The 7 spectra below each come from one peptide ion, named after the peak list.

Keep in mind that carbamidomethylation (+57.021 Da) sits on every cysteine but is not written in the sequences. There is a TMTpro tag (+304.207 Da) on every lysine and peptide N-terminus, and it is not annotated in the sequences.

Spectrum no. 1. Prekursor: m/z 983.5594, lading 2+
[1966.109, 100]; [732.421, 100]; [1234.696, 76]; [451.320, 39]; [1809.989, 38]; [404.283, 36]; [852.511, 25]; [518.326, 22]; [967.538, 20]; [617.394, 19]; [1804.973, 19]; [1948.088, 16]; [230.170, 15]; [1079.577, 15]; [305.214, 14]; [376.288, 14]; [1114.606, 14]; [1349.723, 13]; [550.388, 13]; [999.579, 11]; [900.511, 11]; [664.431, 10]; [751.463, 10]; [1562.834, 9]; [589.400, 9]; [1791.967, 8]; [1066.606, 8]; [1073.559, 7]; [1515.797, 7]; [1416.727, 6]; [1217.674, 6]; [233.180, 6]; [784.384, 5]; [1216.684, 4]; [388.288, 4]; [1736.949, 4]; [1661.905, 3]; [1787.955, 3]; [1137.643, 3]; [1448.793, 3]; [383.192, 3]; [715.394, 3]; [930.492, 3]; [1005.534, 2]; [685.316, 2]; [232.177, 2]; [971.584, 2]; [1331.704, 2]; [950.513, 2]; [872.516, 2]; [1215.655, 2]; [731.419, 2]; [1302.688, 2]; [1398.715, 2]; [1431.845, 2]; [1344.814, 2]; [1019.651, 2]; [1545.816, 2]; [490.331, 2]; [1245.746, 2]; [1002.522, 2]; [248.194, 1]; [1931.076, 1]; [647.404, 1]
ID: VNVDPAVDTSNVK
Reliability: confident
Runners-up: none
Peak annotations:
[1966.109, 100] "precursor"; [732.421, 100] "b4"; [1234.696, 76] "y9"; [451.320, 39] "y1"; [1809.989, 38] "unknown"; [404.283, 36] "b1"; [852.511, 25] "y5"; [518.326, 22] "b2"; [967.538, 20] "y6"; [617.394, 19] "b3"; [1804.973, 19] "unknown"; [1948.088, 16] "unknown"; [230.170, 15] "unknown"; [1079.577, 15] "unknown"; [305.214, 14] "whole tag"; [376.288, 14] "a1"; [1114.606, 14] "b8"; [1349.723, 13] "y10"; [550.388, 13] "y2"; [999.579, 11] "b7"; [900.511, 11] "b6"; [664.431, 10] "y3"; [751.463, 10] "y4"; [1562.834, 9] "y12"; [589.400, 9] "a3"; [1791.967, 8] "unknown"; [1066.606, 8] "y7"; [1073.559, 7] "unknown"; [1515.797, 7] "b12"; [1416.727, 6] "b11"; [1217.674, 6] "y9-NH3"; [233.180, 6] "unknown"; [784.384, 5] "unknown"; [1216.684, 4] "y9-H2O"; [388.288, 4] "unknown"; [1736.949, 4] "unknown"; [1661.905, 3] "unknown"; [1787.955, 3] "unknown"; [1137.643, 3] "y8"; [1448.793, 3] "y11"; [383.192, 3] "int(VDPA)"; [715.394, 3] "b4-NH3"; [930.492, 3] "unknown"; [1005.534, 2] "unknown"; [685.316, 2] "unknown"; [232.177, 2] "unknown"; [971.584, 2] "a7"; [1331.704, 2] "y10-H2O"; [950.513, 2] "y6-NH3"; [872.516, 2] "a6"; [1215.655, 2] "b9"; [731.419, 2] "unknown"; [1302.688, 2] "b10"; [1398.715, 2] "b11-H2O"; [1431.845, 2] "unknown"; [1344.814, 2] "unknown"; [1019.651, 2] "unknown"; [1545.816, 2] "y12-NH3"; [490.331, 2] "a2"; [1245.746, 2] "unknown"; [1002.522, 2] "unknown"; [248.194, 1] "unknown"; [1931.076, 1] "unknown"; [647.404, 1] "y3-NH3"

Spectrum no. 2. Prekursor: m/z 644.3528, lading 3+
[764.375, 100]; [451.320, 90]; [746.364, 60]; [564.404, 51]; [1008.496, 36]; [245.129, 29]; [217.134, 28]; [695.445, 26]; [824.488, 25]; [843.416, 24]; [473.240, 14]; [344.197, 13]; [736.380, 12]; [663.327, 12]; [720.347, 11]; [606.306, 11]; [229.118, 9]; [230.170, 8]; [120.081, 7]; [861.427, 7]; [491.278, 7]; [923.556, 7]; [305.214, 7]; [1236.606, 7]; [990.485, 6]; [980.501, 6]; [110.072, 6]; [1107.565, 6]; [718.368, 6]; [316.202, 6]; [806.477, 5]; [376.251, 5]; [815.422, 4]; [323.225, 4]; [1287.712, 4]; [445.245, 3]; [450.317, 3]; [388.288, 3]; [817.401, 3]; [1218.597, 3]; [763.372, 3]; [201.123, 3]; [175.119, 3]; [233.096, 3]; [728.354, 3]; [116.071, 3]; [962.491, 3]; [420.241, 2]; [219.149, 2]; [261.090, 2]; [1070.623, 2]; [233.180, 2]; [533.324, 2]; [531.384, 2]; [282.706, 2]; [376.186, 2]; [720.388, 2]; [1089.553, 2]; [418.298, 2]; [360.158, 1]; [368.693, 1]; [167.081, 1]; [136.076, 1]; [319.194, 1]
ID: ADDGTPFVEMIK
Reliability: confident
Runners-up: none
Peak annotations:
[764.375, 100] "b5"; [451.320, 90] "y1"; [746.364, 60] "b5-H2O"; [564.404, 51] "y2"; [1008.496, 36] "b7"; [245.129, 29] "int(PF)"; [217.134, 28] "int(PF-CO)"; [695.445, 26] "y3"; [824.488, 25] "y4"; [843.416, 24] "b6-H2O"; [473.240, 14] "int(PFVE)"; [344.197, 13] "int(PFV)"; [736.380, 12] "a5"; [663.327, 12] "b4"; [720.347, 11] "unknown"; [606.306, 11] "b3"; [229.118, 9] "int(VE)"; [230.170, 8] "unknown"; [120.081, 7] "imm. F"; [861.427, 7] "b6"; [491.278, 7] "b2"; [923.556, 7] "y5"; [305.214, 7] "whole tag"; [1236.606, 7] "b9"; [990.485, 6] "b7-H2O"; [980.501, 6] "a7"; [110.072, 6] "unknown"; [1107.565, 6] "b8"; [718.368, 6] "unknown"; [316.202, 6] "unknown"; [806.477, 5] "y4-H2O"; [376.251, 5] "b1"; [815.422, 4] "unknown"; [323.225, 4] "unknown"; [1287.712, 4] "unknown"; [445.245, 3] "int(TPFV)"; [450.317, 3] "unknown"; [388.288, 3] "unknown"; [817.401, 3] "unknown"; [1218.597, 3] "b9-H2O"; [763.372, 3] "unknown"; [201.123, 3] "int(VE-CO)"; [175.119, 3] "unknown"; [233.096, 3] "int(EM-CO)"; [728.354, 3] "unknown"; [116.071, 3] "unknown"; [962.491, 3] "unknown"; [420.241, 2] "unknown"; [219.149, 2] "unknown"; [261.090, 2] "int(EM)"; [1070.623, 2] "y6"; [233.180, 2] "unknown"; [533.324, 2] "unknown"; [531.384, 2] "unknown"; [282.706, 2] "y2++"; [376.186, 2] "int(FVE)"; [720.388, 2] "unknown"; [1089.553, 2] "b8-H2O"; [418.298, 2] "unknown"; [360.158, 1] "int(VEM)"; [368.693, 1] "unknown"; [167.081, 1] "unknown"; [136.076, 1] "unknown"; [319.194, 1] "unknown"

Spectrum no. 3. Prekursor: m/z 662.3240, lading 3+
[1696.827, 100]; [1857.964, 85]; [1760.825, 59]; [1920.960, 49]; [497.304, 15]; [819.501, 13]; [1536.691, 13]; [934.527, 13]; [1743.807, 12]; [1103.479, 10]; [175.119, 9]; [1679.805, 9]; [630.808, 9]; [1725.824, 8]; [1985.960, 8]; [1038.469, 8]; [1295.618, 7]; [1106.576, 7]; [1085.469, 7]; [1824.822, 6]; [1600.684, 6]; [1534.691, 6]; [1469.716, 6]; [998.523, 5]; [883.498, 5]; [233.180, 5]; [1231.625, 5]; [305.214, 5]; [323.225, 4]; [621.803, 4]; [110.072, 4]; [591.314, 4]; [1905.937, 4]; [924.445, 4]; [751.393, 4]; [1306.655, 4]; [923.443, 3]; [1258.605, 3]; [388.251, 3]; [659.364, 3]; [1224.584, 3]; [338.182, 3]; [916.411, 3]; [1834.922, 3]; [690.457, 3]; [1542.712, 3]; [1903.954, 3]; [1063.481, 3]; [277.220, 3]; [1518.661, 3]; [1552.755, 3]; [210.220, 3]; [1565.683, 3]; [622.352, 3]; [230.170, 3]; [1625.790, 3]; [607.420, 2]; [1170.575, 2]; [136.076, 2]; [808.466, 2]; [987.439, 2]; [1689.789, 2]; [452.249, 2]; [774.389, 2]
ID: M[+15.9949]YAEGDDEM[+15.9949]KR
Reliability: probable
Runners-up: none
Peak annotations:
[1696.827, 100] "unknown"; [1857.964, 85] "unknown"; [1760.825, 59] "unknown"; [1920.960, 49] "unknown"; [497.304, 15] "unknown"; [819.501, 13] "y4-CH4SO"; [1536.691, 13] "unknown"; [934.527, 13] "y5-CH4SO"; [1743.807, 12] "unknown"; [1103.479, 10] "unknown"; [175.119, 9] "y1"; [1679.805, 9] "unknown"; [630.808, 9] "unknown"; [1725.824, 8] "unknown"; [1985.960, 8] "unknown"; [1038.469, 8] "b7-CH4SO"; [1295.618, 7] "unknown"; [1106.576, 7] "y7-CH4SO"; [1085.469, 7] "unknown"; [1824.822, 6] "unknown"; [1600.684, 6] "unknown"; [1534.691, 6] "unknown"; [1469.716, 6] "y10-CH4SO"; [998.523, 5] "y5"; [883.498, 5] "y4"; [233.180, 5] "unknown"; [1231.625, 5] "unknown"; [305.214, 5] "whole tag"; [323.225, 4] "unknown"; [621.803, 4] "unknown"; [110.072, 4] "unknown"; [591.314, 4] "unknown"; [1905.937, 4] "unknown"; [924.445, 4] "b6-CH4SO isotope"; [751.393, 4] "b4-CH4SO"; [1306.655, 4] "y9-CH4SO"; [923.443, 3] "b6-CH4SO"; [1258.605, 3] "unknown"; [388.251, 3] "unknown"; [659.364, 3] "unknown"; [1224.584, 3] "unknown"; [338.182, 3] "unknown"; [916.411, 3] "unknown"; [1834.922, 3] "unknown"; [690.457, 3] "y3-CH4SO"; [1542.712, 3] "unknown"; [1903.954, 3] "unknown"; [1063.481, 3] "unknown"; [277.220, 3] "unknown"; [1518.661, 3] "unknown"; [1552.755, 3] "unknown"; [210.220, 3] "unknown"; [1565.683, 3] "unknown"; [622.352, 3] "b3-CH4SO"; [230.170, 3] "unknown"; [1625.790, 3] "unknown"; [607.420, 2] "y2"; [1170.575, 2] "y7"; [136.076, 2] "imm. Y"; [808.466, 2] "unknown"; [987.439, 2] "b6"; [1689.789, 2] "unknown"; [452.249, 2] "b1"; [774.389, 2] "unknown"

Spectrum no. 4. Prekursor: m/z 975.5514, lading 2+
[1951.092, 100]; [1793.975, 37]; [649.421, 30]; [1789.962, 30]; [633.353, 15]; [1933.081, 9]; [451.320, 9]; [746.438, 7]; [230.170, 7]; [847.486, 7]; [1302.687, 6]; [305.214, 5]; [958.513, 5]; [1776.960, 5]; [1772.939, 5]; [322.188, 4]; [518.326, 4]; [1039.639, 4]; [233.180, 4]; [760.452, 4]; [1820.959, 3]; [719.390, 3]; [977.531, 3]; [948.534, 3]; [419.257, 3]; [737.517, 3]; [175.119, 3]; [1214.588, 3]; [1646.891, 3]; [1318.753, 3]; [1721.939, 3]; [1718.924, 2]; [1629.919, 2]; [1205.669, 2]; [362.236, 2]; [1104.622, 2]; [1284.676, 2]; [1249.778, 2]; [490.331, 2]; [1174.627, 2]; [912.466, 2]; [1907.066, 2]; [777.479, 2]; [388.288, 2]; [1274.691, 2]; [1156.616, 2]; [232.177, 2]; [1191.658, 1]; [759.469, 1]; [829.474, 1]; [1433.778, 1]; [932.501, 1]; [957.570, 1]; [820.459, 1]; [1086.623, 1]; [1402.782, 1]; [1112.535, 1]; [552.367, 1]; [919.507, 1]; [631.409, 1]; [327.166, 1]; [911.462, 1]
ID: KTSNPLSYEFR
Reliability: probable
Runners-up: none
Peak annotations:
[1951.092, 100] "unknown"; [1793.975, 37] "unknown"; [649.421, 30] "unknown"; [1789.962, 30] "unknown"; [633.353, 15] "unknown"; [1933.081, 9] "unknown"; [451.320, 9] "unknown"; [746.438, 7] "unknown"; [230.170, 7] "unknown"; [847.486, 7] "unknown"; [1302.687, 6] "unknown"; [305.214, 5] "whole tag"; [958.513, 5] "unknown"; [1776.960, 5] "unknown"; [1772.939, 5] "unknown"; [322.188, 4] "y2"; [518.326, 4] "unknown"; [1039.639, 4] "b4"; [233.180, 4] "unknown"; [760.452, 4] "unknown"; [1820.959, 3] "unknown"; [719.390, 3] "unknown"; [977.531, 3] "unknown"; [948.534, 3] "unknown"; [419.257, 3] "unknown"; [737.517, 3] "b1"; [175.119, 3] "y1"; [1214.588, 3] "unknown"; [1646.891, 3] "unknown"; [1318.753, 3] "unknown"; [1721.939, 3] "unknown"; [1718.924, 2] "unknown"; [1629.919, 2] "unknown"; [1205.669, 2] "unknown"; [362.236, 2] "unknown"; [1104.622, 2] "unknown"; [1284.676, 2] "unknown"; [1249.778, 2] "b6"; [490.331, 2] "unknown"; [1174.627, 2] "unknown"; [912.466, 2] "unknown"; [1907.066, 2] "unknown"; [777.479, 2] "unknown"; [388.288, 2] "unknown"; [1274.691, 2] "unknown"; [1156.616, 2] "unknown"; [232.177, 2] "unknown"; [1191.658, 1] "unknown"; [759.469, 1] "unknown"; [829.474, 1] "unknown"; [1433.778, 1] "unknown"; [932.501, 1] "unknown"; [957.570, 1] "unknown"; [820.459, 1] "unknown"; [1086.623, 1] "unknown"; [1402.782, 1] "unknown"; [1112.535, 1] "y9"; [552.367, 1] "unknown"; [919.507, 1] "unknown"; [631.409, 1] "unknown"; [327.166, 1] "unknown"; [911.462, 1] "y7"

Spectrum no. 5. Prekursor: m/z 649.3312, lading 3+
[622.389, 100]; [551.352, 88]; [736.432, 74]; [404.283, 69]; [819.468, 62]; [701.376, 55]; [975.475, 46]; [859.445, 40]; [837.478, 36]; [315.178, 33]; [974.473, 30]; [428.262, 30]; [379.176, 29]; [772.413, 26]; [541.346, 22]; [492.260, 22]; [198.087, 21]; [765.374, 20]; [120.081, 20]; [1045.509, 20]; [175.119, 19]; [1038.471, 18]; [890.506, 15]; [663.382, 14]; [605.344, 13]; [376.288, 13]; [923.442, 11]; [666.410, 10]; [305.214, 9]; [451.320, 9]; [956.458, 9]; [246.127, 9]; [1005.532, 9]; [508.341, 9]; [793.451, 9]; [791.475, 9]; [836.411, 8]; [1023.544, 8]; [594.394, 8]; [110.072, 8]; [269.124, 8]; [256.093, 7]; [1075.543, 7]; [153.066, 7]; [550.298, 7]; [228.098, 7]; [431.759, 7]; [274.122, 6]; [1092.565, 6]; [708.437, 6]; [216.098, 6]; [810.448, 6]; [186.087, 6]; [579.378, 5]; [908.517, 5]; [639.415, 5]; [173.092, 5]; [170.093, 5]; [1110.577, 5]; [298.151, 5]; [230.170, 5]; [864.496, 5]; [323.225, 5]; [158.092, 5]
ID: VFANTADSACLLGM[+15.9949]R
Reliability: confident
Runners-up: none
Peak annotations:
[622.389, 100] "b3"; [551.352, 88] "b2"; [736.432, 74] "b4"; [404.283, 69] "b1"; [819.468, 62] "b5-H2O"; [701.376, 55] "y6-CH4SO"; [975.475, 46] "unknown"; [859.445, 40] "y8-CH4SO"; [837.478, 36] "b5"; [315.178, 33] "y3-CH4SO"; [974.473, 30] "y9-CH4SO"; [428.262, 30] "y4-CH4SO"; [379.176, 29] "y3"; [772.413, 26] "y7-CH4SO"; [541.346, 22] "y5-CH4SO"; [492.260, 22] "y4"; [198.087, 21] "int(NT-H2O)"; [765.374, 20] "y6"; [120.081, 20] "imm. F"; [1045.509, 20] "y10-CH4SO"; [175.119, 19] "y1"; [1038.471, 18] "y9"; [890.506, 15] "b6-H2O"; [663.382, 14] "unknown"; [605.344, 13] "y5"; [376.288, 13] "a1"; [923.442, 11] "y8"; [666.410, 10] "unknown"; [305.214, 9] "whole tag"; [451.320, 9] "unknown"; [956.458, 9] "unknown"; [246.127, 9] "int(CL-CO)"; [1005.532, 9] "b7-H2O"; [508.341, 9] "unknown"; [793.451, 9] "unknown"; [791.475, 9] "unknown"; [836.411, 8] "y7"; [1023.544, 8] "b7"; [594.394, 8] "a3"; [110.072, 8] "unknown"; [269.124, 8] "unknown"; [256.093, 7] "unknown"; [1075.543, 7] "unknown"; [153.066, 7] "y2-NH3++"; [550.298, 7] "unknown"; [228.098, 7] "unknown"; [431.759, 7] "unknown"; [274.122, 6] "int(CL)"; [1092.565, 6] "b8-H2O"; [708.437, 6] "a4"; [216.098, 6] "int(NT)"; [810.448, 6] "unknown"; [186.087, 6] "int(AN)"; [579.378, 5] "unknown"; [908.517, 5] "b6"; [639.415, 5] "unknown"; [173.092, 5] "int(TA)"; [170.093, 5] "unknown"; [1110.577, 5] "b8"; [298.151, 5] "unknown"; [230.170, 5] "unknown"; [864.496, 5] "unknown"; [323.225, 5] "unknown"; [158.092, 5] "y1-NH3"

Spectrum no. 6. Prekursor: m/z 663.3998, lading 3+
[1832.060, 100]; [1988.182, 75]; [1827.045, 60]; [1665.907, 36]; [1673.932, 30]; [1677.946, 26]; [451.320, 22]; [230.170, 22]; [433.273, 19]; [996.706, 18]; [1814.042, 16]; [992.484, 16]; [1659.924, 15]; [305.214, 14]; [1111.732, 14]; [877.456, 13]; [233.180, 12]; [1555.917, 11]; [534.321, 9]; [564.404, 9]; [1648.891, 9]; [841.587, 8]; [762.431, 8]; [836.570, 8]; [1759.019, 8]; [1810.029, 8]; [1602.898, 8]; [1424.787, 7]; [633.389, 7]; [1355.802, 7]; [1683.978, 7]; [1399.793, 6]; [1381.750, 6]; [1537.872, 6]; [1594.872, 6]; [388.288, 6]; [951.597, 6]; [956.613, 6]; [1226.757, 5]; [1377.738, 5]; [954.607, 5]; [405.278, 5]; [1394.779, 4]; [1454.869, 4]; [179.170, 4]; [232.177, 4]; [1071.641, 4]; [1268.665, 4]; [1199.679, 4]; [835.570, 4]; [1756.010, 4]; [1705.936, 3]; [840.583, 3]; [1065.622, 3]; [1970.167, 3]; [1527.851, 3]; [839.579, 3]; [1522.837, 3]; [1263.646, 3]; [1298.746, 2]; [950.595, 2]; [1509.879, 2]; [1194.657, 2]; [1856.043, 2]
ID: QTVEDDKLK
Reliability: confident
Runners-up: none
Peak annotations:
[1832.060, 100] "unknown"; [1988.182, 75] "precursor"; [1827.045, 60] "unknown"; [1665.907, 36] "unknown"; [1673.932, 30] "unknown"; [1677.946, 26] "unknown"; [451.320, 22] "y1"; [230.170, 22] "unknown"; [433.273, 19] "b1"; [996.706, 18] "y3"; [1814.042, 16] "unknown"; [992.484, 16] "b6"; [1659.924, 15] "unknown"; [305.214, 14] "whole tag"; [1111.732, 14] "y4"; [877.456, 13] "b5"; [233.180, 12] "unknown"; [1555.917, 11] "y8"; [534.321, 9] "b2"; [564.404, 9] "y2"; [1648.891, 9] "unknown"; [841.587, 8] "unknown"; [762.431, 8] "b4"; [836.570, 8] "unknown"; [1759.019, 8] "unknown"; [1810.029, 8] "unknown"; [1602.898, 8] "unknown"; [1424.787, 7] "b7"; [633.389, 7] "b3"; [1355.802, 7] "y6"; [1683.978, 7] "unknown"; [1399.793, 6] "unknown"; [1381.750, 6] "unknown"; [1537.872, 6] "b8"; [1594.872, 6] "unknown"; [388.288, 6] "unknown"; [951.597, 6] "unknown"; [956.613, 6] "unknown"; [1226.757, 5] "y5"; [1377.738, 5] "unknown"; [954.607, 5] "unknown"; [405.278, 5] "a1"; [1394.779, 4] "unknown"; [1454.869, 4] "y7"; [179.170, 4] "unknown"; [232.177, 4] "unknown"; [1071.641, 4] "unknown"; [1268.665, 4] "unknown"; [1199.679, 4] "unknown"; [835.570, 4] "unknown"; [1756.010, 4] "unknown"; [1705.936, 3] "unknown"; [840.583, 3] "unknown"; [1065.622, 3] "unknown"; [1970.167, 3] "unknown"; [1527.851, 3] "unknown"; [839.579, 3] "unknown"; [1522.837, 3] "unknown"; [1263.646, 3] "unknown"; [1298.746, 2] "unknown"; [950.595, 2] "unknown"; [1509.879, 2] "a8"; [1194.657, 2] "unknown"; [1856.043, 2] "unknown"

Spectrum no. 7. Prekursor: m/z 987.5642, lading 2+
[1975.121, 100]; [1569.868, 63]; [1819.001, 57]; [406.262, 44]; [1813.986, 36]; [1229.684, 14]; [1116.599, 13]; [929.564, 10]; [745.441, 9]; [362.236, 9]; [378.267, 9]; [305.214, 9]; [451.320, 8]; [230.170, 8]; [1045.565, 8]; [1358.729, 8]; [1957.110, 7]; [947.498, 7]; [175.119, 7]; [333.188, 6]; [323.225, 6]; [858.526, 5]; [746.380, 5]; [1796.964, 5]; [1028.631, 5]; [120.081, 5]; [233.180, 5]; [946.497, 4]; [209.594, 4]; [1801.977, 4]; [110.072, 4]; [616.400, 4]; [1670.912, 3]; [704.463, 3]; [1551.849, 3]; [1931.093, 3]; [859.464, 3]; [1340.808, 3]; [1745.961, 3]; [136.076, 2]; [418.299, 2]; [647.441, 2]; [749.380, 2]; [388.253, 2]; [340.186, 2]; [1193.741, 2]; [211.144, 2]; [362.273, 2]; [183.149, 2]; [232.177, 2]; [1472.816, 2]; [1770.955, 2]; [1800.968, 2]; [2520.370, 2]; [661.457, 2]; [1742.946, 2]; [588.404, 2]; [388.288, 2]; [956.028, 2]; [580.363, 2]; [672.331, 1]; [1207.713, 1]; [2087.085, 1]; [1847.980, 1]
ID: TPLELAVSLGNLESAR
Reliability: confident
Runners-up: none
Peak annotations:
[1975.121, 100] "unknown"; [1569.868, 63] "unknown"; [1819.001, 57] "unknown"; [406.262, 44] "b1"; [1813.986, 36] "unknown"; [1229.684, 14] "y12"; [1116.599, 13] "y11"; [929.564, 10] "b6"; [745.441, 9] "b4"; [362.236, 9] "unknown"; [378.267, 9] "a1"; [305.214, 9] "whole tag"; [451.320, 8] "unknown"; [230.170, 8] "unknown"; [1045.565, 8] "y10"; [1358.729, 8] "y13"; [1957.110, 7] "unknown"; [947.498, 7] "unknown"; [175.119, 7] "y1"; [333.188, 6] "y3"; [323.225, 6] "unknown"; [858.526, 5] "b5"; [746.380, 5] "y7"; [1796.964, 5] "unknown"; [1028.631, 5] "b7"; [120.081, 5] "unknown"; [233.180, 5] "unknown"; [946.497, 4] "y9"; [209.594, 4] "unknown"; [1801.977, 4] "unknown"; [110.072, 4] "unknown"; [616.400, 4] "b3"; [1670.912, 3] "unknown"; [704.463, 3] "unknown"; [1551.849, 3] "y15-NH3"; [1931.093, 3] "unknown"; [859.464, 3] "y8"; [1340.808, 3] "unknown"; [1745.961, 3] "unknown"; [136.076, 2] "unknown"; [418.299, 2] "unknown"; [647.441, 2] "unknown"; [749.380, 2] "unknown"; [388.253, 2] "unknown"; [340.186, 2] "int(PLE)"; [1193.741, 2] "unknown"; [211.144, 2] "unknown"; [362.273, 2] "unknown"; [183.149, 2] "unknown"; [232.177, 2] "unknown"; [1472.816, 2] "unknown"; [1770.955, 2] "unknown"; [1800.968, 2] "unknown"; [2520.370, 2] "unknown"; [661.457, 2] "unknown"; [1742.946, 2] "unknown"; [588.404, 2] "a3"; [388.288, 2] "unknown"; [956.028, 2] "unknown"; [580.363, 2] "unknown"; [672.331, 1] "y6-NH3"; [1207.713, 1] "unknown"; [2087.085, 1] "unknown"; [1847.980, 1] "unknown"

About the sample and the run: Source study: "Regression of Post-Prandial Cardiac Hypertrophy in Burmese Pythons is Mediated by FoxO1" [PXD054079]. The sample material stems from Python bivittatus. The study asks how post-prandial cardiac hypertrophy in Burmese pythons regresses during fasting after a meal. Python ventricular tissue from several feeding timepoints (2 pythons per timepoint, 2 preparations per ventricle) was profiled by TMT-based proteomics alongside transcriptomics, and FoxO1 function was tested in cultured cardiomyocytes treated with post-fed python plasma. Cleavage enzyme: trypsin. The peptides were measured on Q Exactive HF-X. Processing: isotope clusters collapsed and converted to charge 1; other peaks left as measured.